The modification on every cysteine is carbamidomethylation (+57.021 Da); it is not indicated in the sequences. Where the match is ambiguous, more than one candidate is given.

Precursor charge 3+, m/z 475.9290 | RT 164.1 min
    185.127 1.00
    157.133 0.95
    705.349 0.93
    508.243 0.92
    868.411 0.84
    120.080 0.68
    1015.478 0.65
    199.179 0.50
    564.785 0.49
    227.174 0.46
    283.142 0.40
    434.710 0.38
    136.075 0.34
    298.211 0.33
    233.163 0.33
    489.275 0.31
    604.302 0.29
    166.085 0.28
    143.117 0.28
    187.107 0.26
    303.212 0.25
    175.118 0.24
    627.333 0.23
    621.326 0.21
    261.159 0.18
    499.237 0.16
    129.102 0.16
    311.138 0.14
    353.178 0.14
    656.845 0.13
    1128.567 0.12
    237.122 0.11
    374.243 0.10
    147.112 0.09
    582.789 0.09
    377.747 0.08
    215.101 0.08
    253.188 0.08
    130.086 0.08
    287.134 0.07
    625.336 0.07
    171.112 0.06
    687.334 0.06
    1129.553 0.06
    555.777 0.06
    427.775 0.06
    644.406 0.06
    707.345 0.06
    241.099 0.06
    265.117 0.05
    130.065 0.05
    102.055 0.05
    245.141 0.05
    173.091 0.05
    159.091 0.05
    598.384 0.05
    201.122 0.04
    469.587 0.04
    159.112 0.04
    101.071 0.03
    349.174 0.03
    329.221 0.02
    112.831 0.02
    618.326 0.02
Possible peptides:
- LALLFYTDGEKR (99%)
Modified residues: none | Monoisotopic mass: 1424.7664 Da | Mass error: -0.8 ppm | Precursor neutral mass: 1424.765 Da | Peptide ends: one end was not made by the enzyme
Labelled peaks: 102.055: Imm-E; 120.080: Imm-F; 136.075: Imm-Y; 157.133: a(2); 175.118: y(1); 185.127: b(2); 199.179: int. LL-CO; 227.174: int. LL; 233.163: int. LF-CO; 237.122: int. YT-CO; 245.141: y(4)^2; 261.159: int. LF; 265.117: int. YT; 283.142: int. FY-CO; 298.211: b(3); 303.212: y(2); 311.138: int. FY; 353.178: y(6)^2; 374.243: int. LLF; 434.710: y(7)^2; 489.275: y(4); 499.237: y(8)-H2O^2; 508.243: y(8)^2; 555.777: y(9)-H2O^2; 564.785: y(9)^2; 604.302: y(5); 621.326: y(10)^2; 656.845: y(11)^2; 687.334: y(6)-H2O; 705.349: y(6); 868.411: y(7); 1015.478: y(8); 1128.567: y(9)

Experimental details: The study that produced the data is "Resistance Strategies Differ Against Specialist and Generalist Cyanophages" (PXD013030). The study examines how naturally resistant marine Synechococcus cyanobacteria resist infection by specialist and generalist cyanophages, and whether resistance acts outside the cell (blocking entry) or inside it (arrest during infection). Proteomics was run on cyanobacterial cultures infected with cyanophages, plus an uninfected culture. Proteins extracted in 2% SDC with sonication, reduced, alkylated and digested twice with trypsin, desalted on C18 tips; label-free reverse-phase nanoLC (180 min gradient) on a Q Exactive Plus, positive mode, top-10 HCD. Conditions of this sample: organism: Synechococcus; treatment: cyanophage infection. Protein digestion was performed with trypsin. Fragmented using HCD.